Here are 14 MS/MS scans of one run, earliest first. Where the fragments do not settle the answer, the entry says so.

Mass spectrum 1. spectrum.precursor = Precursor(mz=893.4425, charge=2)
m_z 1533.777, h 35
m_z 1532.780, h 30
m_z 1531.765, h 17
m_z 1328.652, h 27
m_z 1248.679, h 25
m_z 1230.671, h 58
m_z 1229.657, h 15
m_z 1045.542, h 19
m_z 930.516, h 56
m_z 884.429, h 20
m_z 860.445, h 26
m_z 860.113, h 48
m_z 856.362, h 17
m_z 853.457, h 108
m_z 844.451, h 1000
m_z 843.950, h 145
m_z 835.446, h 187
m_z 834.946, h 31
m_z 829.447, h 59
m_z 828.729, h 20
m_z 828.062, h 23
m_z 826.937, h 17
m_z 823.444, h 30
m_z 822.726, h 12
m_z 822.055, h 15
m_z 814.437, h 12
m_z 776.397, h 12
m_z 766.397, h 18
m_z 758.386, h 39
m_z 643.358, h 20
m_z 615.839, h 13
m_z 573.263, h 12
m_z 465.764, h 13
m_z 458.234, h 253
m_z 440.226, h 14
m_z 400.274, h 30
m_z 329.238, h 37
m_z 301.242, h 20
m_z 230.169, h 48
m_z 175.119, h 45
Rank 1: [TMT6plex]-VAS[Phospho]SSDK[TMT6plex]DGPER (possible); or [TMT6plex]-VASS[Phospho]SDK[TMT6plex]DGPER (unlikely); or [TMT6plex]-VASSS[Phospho]DK[TMT6plex]DGPER (unlikely)
Explained peaks under the best match: 175.119: y1; 458.234: y4; 573.263: y5; 930.516: y6; 465.764: y6^2; 1045.542: y7; 329.238: b1; 400.274: b2; 856.362: b6; 1328.652: b8; 440.226: y4-H2O; 643.358: b5-H3PO4; 758.386: b6-H3PO4; 1230.671: b8-H3PO4; 615.839: b8-H3PO4^2; 301.242: a1; 844.451: p-H3PO4^2; 884.429: p-H2O^2; 230.169: intact tag

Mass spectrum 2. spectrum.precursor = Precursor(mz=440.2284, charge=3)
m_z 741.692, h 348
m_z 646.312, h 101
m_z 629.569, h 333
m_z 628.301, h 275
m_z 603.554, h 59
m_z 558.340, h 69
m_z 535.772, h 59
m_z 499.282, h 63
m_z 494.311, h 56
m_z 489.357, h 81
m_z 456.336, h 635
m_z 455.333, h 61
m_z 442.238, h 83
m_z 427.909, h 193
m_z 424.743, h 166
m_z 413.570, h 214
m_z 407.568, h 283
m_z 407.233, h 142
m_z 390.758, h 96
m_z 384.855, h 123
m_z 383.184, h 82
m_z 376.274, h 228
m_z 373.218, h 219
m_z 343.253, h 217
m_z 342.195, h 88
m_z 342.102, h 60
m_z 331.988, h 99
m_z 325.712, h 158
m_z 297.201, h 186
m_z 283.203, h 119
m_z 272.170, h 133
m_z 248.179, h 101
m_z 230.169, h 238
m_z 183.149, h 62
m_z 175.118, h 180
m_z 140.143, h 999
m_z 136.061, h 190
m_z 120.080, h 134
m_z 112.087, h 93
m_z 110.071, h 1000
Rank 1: [TMT6plex]-LLHGES[Phospho]PTR (confident)
Explained peaks: 175.118: y1; 373.218: y3; 343.253: b1; 456.336: b2; 297.201: b3^2; 325.712: b4^2; 442.238: y4-H3PO4; 628.301: y6-H3PO4; 383.184: y7-H3PO4^2; 424.743: b6-H3PO4^2; 407.568: p-H3PO4^3; 110.071: immonium H; 112.087: immonium R-NH3; 230.169: intact tag

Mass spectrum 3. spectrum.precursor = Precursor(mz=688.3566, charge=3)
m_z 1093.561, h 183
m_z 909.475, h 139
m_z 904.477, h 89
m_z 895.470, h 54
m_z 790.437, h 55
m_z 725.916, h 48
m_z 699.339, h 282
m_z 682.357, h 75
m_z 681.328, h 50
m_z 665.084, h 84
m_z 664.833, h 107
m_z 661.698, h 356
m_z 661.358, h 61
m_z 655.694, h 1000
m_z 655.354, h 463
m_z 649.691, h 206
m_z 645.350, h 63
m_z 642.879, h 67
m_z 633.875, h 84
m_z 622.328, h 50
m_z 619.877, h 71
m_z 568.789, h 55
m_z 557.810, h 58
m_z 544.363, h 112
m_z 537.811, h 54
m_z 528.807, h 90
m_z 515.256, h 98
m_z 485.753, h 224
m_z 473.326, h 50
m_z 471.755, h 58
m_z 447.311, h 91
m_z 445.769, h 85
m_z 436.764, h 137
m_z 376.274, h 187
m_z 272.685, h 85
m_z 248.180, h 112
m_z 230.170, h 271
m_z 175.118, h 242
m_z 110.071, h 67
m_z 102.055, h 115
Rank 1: [TMT6plex]-SS[Phospho]K[TMT6plex]EPSPIPSPGADR (possible); or [TMT6plex]-S[Phospho]SK[TMT6plex]EPSPIPSPGADR (unlikely)
Explained peaks under the best match: 175.118: y1; 515.256: y5; 699.339: y7; 909.475: y9; 1093.561: y11; 790.437: y13^2; 485.753: b4^2; 681.328: y7-H2O; 436.764: b4-H3PO4^2; 528.807: b6-H3PO4^2; 568.789: b6-H2O^2; 633.875: b8-H3PO4^2; 725.916: b10-H3PO4^2; 655.694: p-H3PO4^3; 682.357: p-H2O^3; 102.055: immonium E; 230.170: intact tag

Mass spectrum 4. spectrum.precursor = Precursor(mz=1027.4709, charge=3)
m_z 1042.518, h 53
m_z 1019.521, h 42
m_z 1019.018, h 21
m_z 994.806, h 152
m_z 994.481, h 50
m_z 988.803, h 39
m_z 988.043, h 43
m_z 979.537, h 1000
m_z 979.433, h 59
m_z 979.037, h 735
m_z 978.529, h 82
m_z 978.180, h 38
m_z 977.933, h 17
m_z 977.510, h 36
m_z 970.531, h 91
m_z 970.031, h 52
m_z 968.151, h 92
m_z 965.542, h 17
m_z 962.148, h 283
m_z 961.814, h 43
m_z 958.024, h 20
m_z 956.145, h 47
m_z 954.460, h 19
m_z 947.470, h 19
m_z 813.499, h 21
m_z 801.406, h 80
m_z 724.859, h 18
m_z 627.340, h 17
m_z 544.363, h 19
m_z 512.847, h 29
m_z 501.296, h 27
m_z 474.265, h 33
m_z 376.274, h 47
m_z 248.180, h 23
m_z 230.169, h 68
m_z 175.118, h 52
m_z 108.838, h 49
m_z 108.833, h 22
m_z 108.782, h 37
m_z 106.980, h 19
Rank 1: [TMT6plex]-DC[Carbamidomethyl]K[TMT6plex]DFNPTPGS[Phospho]RQAS[Phospho]PTEAVER (unlikely); or [TMT6plex]-DC[Carbamidomethyl]K[TMT6plex]DFNPT[Phospho]PGSRQAS[Phospho]PTEAVER (unlikely)
Explained peaks under the best match: 175.118: y1; 474.265: y4; 801.406: y7; 977.510: b4; 994.806: p-H3PO4^3; 230.169: intact tag

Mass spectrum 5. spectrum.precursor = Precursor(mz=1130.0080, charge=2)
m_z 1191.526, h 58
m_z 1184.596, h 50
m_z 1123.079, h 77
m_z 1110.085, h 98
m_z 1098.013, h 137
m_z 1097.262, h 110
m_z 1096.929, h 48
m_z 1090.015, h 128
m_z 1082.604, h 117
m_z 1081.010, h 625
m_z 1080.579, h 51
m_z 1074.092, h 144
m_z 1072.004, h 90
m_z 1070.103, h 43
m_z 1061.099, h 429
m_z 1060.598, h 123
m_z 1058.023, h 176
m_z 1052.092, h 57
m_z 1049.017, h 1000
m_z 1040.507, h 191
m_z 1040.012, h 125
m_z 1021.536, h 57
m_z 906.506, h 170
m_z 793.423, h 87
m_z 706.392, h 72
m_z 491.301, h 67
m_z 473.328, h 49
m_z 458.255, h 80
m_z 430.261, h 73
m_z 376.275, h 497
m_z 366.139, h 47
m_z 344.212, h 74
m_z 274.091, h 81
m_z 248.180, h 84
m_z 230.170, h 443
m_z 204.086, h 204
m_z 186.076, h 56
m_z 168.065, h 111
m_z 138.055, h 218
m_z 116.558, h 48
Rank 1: [TMT6plex]-NNM[Oxidation]T[Phospho]ASMYDLSSQDK[TMT6plex] (possible); or [TMT6plex]-NNM[Oxidation]TAS[Phospho]MYDLSSQDK[TMT6plex] (unlikely); or [TMT6plex]-NNMTAS[Phospho]M[Oxidation]YDLSSQDK[TMT6plex] (unlikely)
Explained peaks under the best match: 376.275: y1; 491.301: y2; 706.392: y4; 793.423: y5; 906.506: y6; 1021.536: y7; 1184.596: y8; 344.212: b1; 458.255: b2; 430.261: a2; 1081.010: p-H3PO4^2; 230.170: intact tag

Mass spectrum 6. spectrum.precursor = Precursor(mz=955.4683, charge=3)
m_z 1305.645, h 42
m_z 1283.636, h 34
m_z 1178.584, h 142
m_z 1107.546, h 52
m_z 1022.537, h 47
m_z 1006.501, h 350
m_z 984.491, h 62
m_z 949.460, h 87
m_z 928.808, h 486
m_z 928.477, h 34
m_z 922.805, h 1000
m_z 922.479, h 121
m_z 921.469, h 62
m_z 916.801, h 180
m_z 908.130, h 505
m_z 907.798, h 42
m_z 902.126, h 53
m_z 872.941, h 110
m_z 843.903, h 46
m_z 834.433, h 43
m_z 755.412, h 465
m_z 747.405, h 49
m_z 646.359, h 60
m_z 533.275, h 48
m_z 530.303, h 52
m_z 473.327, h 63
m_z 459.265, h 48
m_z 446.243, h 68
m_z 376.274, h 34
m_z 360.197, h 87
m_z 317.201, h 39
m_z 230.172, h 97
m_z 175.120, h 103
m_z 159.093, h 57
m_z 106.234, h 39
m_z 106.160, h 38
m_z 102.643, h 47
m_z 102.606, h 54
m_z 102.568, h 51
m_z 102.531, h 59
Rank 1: [TMT6plex]-SESLTSSWAPGQQRPTS[Phospho]PQAVANR (probable)
Explained peaks: 175.120: y1; 360.197: y3; 459.265: y4; 530.303: y5; 755.412: y7; 843.903: y15^2; 317.201: b1; 446.243: b2; 533.275: b3; 646.359: b4; 747.405: b5; 834.433: b6; 921.469: b7; 1107.546: b8; 1178.584: b9; 872.941: b14^2; 1022.537: y10-H3PO4; 1006.501: b17-H3PO4^2; 922.805: p-H3PO4^3; 949.460: p-H2O^3; 159.093: immonium W; 230.172: intact tag

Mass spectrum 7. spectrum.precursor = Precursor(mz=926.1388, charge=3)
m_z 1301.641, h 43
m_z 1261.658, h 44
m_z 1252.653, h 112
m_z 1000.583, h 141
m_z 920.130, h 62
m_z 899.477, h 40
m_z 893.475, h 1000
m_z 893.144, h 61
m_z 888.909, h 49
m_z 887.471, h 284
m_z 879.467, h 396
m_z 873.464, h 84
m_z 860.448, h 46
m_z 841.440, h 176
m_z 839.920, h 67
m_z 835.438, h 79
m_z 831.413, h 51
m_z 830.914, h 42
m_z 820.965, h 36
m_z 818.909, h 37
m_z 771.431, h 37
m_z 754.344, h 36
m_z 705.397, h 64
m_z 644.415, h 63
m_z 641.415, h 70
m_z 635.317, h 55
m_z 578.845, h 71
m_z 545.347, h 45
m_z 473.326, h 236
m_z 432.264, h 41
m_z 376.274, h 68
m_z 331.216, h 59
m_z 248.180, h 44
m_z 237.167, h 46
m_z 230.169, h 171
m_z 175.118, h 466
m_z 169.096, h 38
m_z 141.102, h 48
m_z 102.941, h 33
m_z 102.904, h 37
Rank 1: [TMT6plex]-TTIVLQDRPSS[Phospho]PFREQPQPDR (likely); or [TMT6plex]-TTIVLQDRPS[Phospho]SPFREQPQPDR (unlikely)
Explained peaks under the best match: 175.118: y1; 635.317: y10^2; 888.909: y14^2; 331.216: b1; 432.264: b2; 545.347: b3; 644.415: b4; 1000.583: b7; 578.845: b8^2; 1301.641: b20^2; 839.920: y14-H3PO4^2; 705.397: b11-H3PO4^2; 1252.653: b20-H3PO4^2; 893.475: p-H3PO4^3; 920.130: p-H2O^3; 230.169: intact tag

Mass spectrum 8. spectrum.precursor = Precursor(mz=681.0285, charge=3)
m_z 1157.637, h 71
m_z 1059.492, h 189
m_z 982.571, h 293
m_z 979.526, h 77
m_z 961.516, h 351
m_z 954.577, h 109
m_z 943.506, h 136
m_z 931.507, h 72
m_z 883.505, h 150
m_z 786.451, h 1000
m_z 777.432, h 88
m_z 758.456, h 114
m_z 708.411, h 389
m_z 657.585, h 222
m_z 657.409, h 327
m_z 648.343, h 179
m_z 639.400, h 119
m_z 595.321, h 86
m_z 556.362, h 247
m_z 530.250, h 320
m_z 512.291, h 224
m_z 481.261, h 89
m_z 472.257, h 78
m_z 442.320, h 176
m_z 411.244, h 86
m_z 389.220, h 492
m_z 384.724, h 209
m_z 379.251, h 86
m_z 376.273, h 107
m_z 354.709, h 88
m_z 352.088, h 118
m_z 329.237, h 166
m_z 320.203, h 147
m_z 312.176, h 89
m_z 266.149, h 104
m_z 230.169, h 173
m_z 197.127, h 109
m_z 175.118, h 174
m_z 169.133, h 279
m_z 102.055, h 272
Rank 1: [TMT6plex]-VINTEPVPSS[Phospho]PVTVHR (confident)
Explained peaks: 175.118: y1; 312.176: y2; 411.244: y3; 512.291: y4; 708.411: y6; 354.709: y6^2; 1059.492: y9; 530.250: y9^2; 329.237: b1; 442.320: b2; 556.362: b3; 657.409: b4; 786.451: b5; 883.505: b6; 982.571: b7; 777.432: y7-H3PO4; 389.220: y7-H3PO4^2; 961.516: y9-H3PO4; 481.261: y9-H3PO4^2; 1157.637: y11-H3PO4; 639.400: b4-H2O; 758.456: a5; 954.577: a7; 169.133: internal PV-CO; 197.127: internal PV; 352.088: internal PSS[Phospho]; 102.055: immonium E; 230.169: intact tag

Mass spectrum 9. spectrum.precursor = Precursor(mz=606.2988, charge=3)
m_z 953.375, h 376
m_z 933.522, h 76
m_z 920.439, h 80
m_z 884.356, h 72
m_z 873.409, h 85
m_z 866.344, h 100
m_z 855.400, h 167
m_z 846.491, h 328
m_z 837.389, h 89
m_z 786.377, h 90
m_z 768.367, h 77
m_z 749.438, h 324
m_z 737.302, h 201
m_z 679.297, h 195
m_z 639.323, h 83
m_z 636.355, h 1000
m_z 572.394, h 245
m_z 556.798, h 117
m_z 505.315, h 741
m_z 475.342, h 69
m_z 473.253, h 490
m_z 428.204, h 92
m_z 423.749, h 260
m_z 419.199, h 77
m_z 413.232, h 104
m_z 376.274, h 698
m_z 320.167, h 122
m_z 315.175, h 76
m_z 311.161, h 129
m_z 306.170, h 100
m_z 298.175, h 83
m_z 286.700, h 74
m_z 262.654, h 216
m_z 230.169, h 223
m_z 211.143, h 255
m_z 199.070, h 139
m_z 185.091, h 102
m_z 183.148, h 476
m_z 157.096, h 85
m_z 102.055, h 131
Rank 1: [TMT6plex]-SSS[Phospho]PSESPLMEK[TMT6plex] (likely); or [TMT6plex]-SS[Phospho]SPSESPLMEK[TMT6plex] (unlikely); or [TMT6plex]-S[Phospho]SSPSESPLMEK[TMT6plex] (unlikely)
Explained peaks under the best match: 376.274: y1; 505.315: y2; 636.355: y3; 749.438: y4; 846.491: y5; 423.749: y5^2; 933.522: y6; 884.356: b6; 473.253: b3-H3PO4; 737.302: b5-H2O; 786.377: b6-H3PO4; 866.344: b6-H2O; 873.409: b7-H3PO4; 953.375: b7-H2O; 157.096: internal PS-CO; 183.148: internal PL-CO; 185.091: internal PS; 211.143: internal PL; 298.175: internal SPL; 102.055: immonium E; 230.169: intact tag

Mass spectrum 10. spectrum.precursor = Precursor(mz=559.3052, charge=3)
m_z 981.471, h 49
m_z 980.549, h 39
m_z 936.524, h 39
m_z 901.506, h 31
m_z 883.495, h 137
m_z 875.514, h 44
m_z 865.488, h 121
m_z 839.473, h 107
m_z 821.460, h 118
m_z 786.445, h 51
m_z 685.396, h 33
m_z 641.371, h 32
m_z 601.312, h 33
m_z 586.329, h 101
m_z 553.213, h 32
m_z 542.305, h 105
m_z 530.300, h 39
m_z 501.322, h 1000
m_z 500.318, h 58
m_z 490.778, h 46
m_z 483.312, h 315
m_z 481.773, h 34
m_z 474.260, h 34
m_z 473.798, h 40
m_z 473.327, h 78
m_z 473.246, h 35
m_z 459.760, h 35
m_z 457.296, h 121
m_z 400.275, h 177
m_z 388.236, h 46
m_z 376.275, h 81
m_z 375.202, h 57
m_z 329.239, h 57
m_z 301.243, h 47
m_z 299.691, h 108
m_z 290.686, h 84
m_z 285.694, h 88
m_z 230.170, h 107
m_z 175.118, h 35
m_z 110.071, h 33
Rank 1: [TMT6plex]-VATPPPTVLQTS[Phospho]R (likely); or [TMT6plex]-VATPPPTVLQT[Phospho]SR (unlikely)
Explained peaks under the best match: 175.118: y1; 981.471: y8; 329.239: b1; 400.275: b2; 501.322: b3; 473.246: y4-H3PO4; 553.213: y4-H2O; 586.329: y5-H3PO4; 685.396: y6-H3PO4; 786.445: y7-H3PO4; 883.495: y8-H3PO4; 980.549: y9-H3PO4; 490.778: y9-H3PO4^2; 483.312: b3-H2O; 875.514: b7-H2O; 301.243: a1; 473.327: a3; 230.170: intact tag

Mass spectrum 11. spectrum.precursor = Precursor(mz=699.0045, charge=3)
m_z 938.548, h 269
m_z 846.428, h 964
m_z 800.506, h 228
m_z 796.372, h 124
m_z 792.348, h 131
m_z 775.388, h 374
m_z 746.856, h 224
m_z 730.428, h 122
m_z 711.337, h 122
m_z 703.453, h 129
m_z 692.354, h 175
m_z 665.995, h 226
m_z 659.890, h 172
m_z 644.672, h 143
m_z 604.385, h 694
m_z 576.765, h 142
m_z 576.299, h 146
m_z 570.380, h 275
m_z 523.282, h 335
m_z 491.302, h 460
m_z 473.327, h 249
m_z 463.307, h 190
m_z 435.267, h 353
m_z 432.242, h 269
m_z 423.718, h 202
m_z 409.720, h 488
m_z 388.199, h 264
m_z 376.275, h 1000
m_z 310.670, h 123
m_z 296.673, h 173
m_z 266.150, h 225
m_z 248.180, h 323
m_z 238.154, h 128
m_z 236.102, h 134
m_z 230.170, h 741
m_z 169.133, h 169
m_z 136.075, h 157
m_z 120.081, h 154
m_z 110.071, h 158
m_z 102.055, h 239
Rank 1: [TMT6plex]-YQGNT[Phospho]APSS[Phospho]PVLDK[TMT6plex] (probable); or [TMT6plex]-YQGNT[Phospho]APS[Phospho]SPVLDK[TMT6plex] (unlikely)
Explained peaks under the best match: 376.275: y1; 491.302: y2; 604.385: y3; 703.453: y4; 800.506: y5; 576.299: y8^2; 692.354: b4; 435.267: y6-H3PO4^2; 775.388: b5-H3PO4; 846.428: b6-H3PO4; 136.075: immonium Y; 230.170: intact tag

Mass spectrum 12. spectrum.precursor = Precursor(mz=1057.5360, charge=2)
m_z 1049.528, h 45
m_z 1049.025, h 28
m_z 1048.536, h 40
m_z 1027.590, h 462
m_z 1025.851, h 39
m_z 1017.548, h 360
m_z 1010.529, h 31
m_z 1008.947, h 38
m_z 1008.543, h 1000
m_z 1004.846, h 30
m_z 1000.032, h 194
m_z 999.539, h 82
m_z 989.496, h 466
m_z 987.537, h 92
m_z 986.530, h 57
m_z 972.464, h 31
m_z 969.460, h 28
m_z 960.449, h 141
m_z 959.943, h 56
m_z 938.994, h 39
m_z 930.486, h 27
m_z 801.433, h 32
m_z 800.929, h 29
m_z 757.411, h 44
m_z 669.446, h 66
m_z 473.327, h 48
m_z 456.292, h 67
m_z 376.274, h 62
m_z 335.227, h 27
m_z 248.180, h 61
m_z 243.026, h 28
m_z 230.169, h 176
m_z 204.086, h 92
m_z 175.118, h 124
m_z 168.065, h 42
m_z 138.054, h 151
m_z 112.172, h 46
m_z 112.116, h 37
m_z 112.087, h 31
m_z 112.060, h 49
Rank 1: [TMT6plex]-GEGAGRYS[Phospho]PPLYTPALR (probable)
Explained peaks: 175.118: y1; 456.292: y4; 1027.590: y9; 757.411: b6; 800.929: y15-H3PO4^2; 989.496: b8-H3PO4; 1008.543: p-H3PO4^2; 1048.536: p-H2O^2; 1049.025: p-NH3^2; 112.087: immonium R-NH3; 230.169: intact tag; 801.433: y15-H3PO4^2 isotope; 1049.528: p-NH3^2 isotope

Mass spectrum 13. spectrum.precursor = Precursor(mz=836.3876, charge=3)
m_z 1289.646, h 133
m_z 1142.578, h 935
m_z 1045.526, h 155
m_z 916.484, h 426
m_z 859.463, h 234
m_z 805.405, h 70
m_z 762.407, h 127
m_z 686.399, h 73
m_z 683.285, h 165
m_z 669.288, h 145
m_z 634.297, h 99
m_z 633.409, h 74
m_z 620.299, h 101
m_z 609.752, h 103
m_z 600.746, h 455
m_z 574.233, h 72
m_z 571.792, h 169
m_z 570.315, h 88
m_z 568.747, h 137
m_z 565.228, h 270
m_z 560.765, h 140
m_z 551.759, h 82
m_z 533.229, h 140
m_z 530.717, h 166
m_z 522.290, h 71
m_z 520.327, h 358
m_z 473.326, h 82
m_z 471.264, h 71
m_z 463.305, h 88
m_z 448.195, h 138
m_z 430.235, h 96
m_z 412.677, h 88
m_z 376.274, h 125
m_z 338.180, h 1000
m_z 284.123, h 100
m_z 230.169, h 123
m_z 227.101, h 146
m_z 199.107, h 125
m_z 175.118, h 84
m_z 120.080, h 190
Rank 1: [TMT6plex]-RDSSS[Phospho]AM[Oxidation]SAFPEGPPVLDYR (unlikely); or [TMT6plex]-RDS[Phospho]SSAM[Oxidation]SAFPEGPPVLDYR (unlikely); or [TMT6plex]-RDSS[Phospho]SAM[Oxidation]SAFPEGPPVLDYR (unlikely)
Explained peaks under the best match: 175.118: y1; 338.180: y2; 762.407: y6; 859.463: y7; 430.235: y7^2; 916.484: y8; 1045.526: y9; 1142.578: y10; 571.792: y10^2; 1289.646: y11; 530.717: b7^2; 574.233: b8^2; 609.752: b9^2; 683.285: b10^2; 570.315: b3-H2O; 412.677: b5-H2O^2; 448.195: b6-H2O^2; 565.228: b8-H2O^2; 560.765: b9-H3PO4^2; 600.746: b9-H2O^2; 634.297: b10-H3PO4^2; 199.107: internal PE-CO; 227.101: internal PE; 284.123: internal PEG; 522.290: internal PPVLD; 120.080: immonium F; 230.169: intact tag

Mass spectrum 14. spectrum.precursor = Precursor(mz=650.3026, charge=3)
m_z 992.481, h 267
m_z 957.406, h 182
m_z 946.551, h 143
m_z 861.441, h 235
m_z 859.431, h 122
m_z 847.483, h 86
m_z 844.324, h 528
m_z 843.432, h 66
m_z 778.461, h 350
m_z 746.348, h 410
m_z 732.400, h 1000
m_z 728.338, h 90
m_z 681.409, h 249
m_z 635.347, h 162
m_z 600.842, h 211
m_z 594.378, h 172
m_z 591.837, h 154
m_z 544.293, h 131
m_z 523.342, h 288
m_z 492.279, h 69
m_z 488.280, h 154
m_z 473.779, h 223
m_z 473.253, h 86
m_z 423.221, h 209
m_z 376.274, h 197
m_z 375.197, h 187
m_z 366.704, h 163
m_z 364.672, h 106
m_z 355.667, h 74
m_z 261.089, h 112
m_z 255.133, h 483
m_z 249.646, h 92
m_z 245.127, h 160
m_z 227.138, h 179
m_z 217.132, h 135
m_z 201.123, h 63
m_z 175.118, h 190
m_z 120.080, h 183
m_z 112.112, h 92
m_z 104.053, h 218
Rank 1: [TMT6plex]-SS[Phospho]SASDIMEPFIAER (unlikely); or [TMT6plex]-SSS[Phospho]ASDIMEPFIAER (unlikely); or [TMT6plex]-S[Phospho]SSASDIMEPFIAER (unlikely); or [TMT6plex]-SSSAS[Phospho]DIMEPFIAER (unlikely)
Explained peaks under the best match: 175.118: y1; 375.197: y3; 488.280: y4; 635.347: y5; 732.400: y6; 366.704: y6^2; 861.441: y7; 992.481: y8; 844.324: b6; 957.406: b7; 843.432: y7-H2O; 473.253: b3-H3PO4; 544.293: b4-H3PO4; 746.348: b6-H3PO4; 859.431: b7-H3PO4; 217.132: internal PF-CO; 245.127: internal PF; 261.089: internal ME; 104.053: immonium M; 120.080: immonium F

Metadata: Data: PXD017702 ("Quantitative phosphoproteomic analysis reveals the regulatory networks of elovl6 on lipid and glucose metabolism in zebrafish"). The biological material was derived from Danio rerio. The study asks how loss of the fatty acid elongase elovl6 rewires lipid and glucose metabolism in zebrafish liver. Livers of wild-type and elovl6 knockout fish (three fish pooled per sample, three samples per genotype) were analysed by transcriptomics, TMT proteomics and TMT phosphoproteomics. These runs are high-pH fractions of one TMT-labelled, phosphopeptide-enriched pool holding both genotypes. Sample conditions: material: liver; extract: IMAC phosphopeptide enrichment; tmt mix: wild type and elovl6 knockout livers. The digest was prepared with trypsin. Measured on Q Exactive Plus (HCD).